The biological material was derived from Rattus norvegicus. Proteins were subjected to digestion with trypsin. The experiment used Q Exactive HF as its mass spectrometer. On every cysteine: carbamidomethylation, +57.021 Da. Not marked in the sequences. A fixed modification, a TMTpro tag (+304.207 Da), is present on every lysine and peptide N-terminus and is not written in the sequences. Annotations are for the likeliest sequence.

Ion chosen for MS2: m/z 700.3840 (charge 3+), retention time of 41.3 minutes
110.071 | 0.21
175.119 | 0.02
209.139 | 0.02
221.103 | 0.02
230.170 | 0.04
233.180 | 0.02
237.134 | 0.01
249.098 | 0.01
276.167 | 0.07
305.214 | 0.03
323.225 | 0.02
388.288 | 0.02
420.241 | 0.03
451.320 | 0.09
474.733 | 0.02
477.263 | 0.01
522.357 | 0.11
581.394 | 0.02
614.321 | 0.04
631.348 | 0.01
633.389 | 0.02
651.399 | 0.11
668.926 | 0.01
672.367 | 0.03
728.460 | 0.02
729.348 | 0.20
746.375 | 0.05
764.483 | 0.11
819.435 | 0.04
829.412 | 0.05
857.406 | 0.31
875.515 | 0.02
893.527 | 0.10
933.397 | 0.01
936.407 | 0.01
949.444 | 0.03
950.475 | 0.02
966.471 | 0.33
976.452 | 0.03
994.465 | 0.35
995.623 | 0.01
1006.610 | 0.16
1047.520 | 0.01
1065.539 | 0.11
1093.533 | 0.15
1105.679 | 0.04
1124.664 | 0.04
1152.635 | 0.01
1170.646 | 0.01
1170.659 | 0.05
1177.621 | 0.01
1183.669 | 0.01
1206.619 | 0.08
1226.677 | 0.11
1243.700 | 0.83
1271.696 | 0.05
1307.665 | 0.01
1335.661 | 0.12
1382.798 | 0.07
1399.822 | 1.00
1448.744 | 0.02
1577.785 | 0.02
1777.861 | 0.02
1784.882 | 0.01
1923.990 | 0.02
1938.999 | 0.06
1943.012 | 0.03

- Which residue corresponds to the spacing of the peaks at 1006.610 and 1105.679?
  Subtraction gives 99.069, which matches the residue mass of valine (V) (99.068).

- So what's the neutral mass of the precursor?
  Take the m/z, subtract 1.00728, multiply what remains by 3, and you get 2098.130 Da.

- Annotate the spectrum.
  451.320 [y1 +K]; 522.357 [y2 +A]; 651.399 [y3 +E]; 764.483 [y4 +L]; 893.527 [y5 +E]; 1006.610 [y6 +L]; 1105.679 [y7 +V]; 420.241 [b1 +D]; 477.263 [b2 +G]; 614.321 [b3 +H]; 729.348 [b4 +D]; 857.406 [b5 +Q]; 994.465 [b6 +H]; 1093.533 [b7 +V]; 1206.619 [b8 +L]; 1335.661 [b9 +E]; 1448.744 [b10 +L]; 1577.785 [b11 +E]; 633.389 [y3-H2O]; 875.515 [y5-H2O]; 976.452 [b6-H2O]; 829.412 [a5]; 966.471 [a6]; 1065.539 [a7]; 1307.665 [a9]; 209.139 [internal-HV-CO]; 237.134 [internal-HV]; 110.071 [imm H]; 305.214 [intact tag]

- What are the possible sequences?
  DGHDQHVLELEAK
Estimated probability: 0.99
Lower-ranked matches: -

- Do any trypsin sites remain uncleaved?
  No missed sites.

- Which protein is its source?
  CAP-Gly domain-containing linker protein 1 (Clip1, Q9JK25), residues 396 to 408; the same sequence is also encoded elsewhere (other genes: 1).